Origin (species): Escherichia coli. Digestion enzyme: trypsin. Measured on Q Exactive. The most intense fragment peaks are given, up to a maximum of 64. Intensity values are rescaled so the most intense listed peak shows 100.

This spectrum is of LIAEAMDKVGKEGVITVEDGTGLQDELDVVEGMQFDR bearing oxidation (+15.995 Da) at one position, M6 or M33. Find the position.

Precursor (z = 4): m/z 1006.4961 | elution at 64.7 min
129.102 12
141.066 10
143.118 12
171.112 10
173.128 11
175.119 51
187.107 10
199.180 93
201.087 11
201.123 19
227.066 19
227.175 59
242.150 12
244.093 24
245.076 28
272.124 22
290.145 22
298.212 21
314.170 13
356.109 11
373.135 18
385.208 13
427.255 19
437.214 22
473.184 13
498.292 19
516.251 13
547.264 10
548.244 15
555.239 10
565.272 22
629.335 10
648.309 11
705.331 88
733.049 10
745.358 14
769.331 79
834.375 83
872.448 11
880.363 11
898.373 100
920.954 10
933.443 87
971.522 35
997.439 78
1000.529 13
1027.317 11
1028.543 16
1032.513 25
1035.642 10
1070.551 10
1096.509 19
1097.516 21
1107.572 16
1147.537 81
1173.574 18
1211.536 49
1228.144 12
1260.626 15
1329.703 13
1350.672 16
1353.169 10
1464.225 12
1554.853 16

The location is M33: LIAEAMDKVGKEGVITVEDGTGLQDELDVVEGM[Oxidation]QFDR. The observation of y6 at 769.331, y7 at 898.373 and y8 at 997.439 is consistent with M33 and inconsistent with M6.

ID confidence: secure
Marked peaks: 175.119: y1; 290.145: y2; 437.214: y3; 565.272: y4; 769.331: y6; 898.373: y7; 997.439: y8; 1096.509: y9; 1211.536: y10; 227.175: b2; 298.212: b3; 427.255: b4; 498.292: b5; 629.335: b6; 872.448: b8; 971.522: b9; 1028.543: b10; 1554.853: b15; 1107.572: b22++; 1228.144: b24++; 1464.225: b28++; 547.264: y4-H2O; 548.244: y4-NH3; 648.309: y5-CH4SO; 705.331: y6-CH4SO; 834.375: y7-CH4SO; 880.363: y7-H2O; 933.443: y8-CH4SO; 1032.513: y9-CH4SO; 1147.537: y10-CH4SO; 1260.626: y11-CH4SO; 1070.551: b21-NH3++; 199.180: a2; 143.118: int GL-CO; 171.112: int GL; 173.128: int TV-CO; 201.087: int AE; 201.123: int TV; 227.066: int ED-H2O; 242.150: int LQ; 244.093: int QD; 245.076: int ED; 272.124: int AEA; 314.170: int IAE; 373.135: int QDE; 385.208: int IAEA; 473.184: int DELD; 1097.516: y9 13C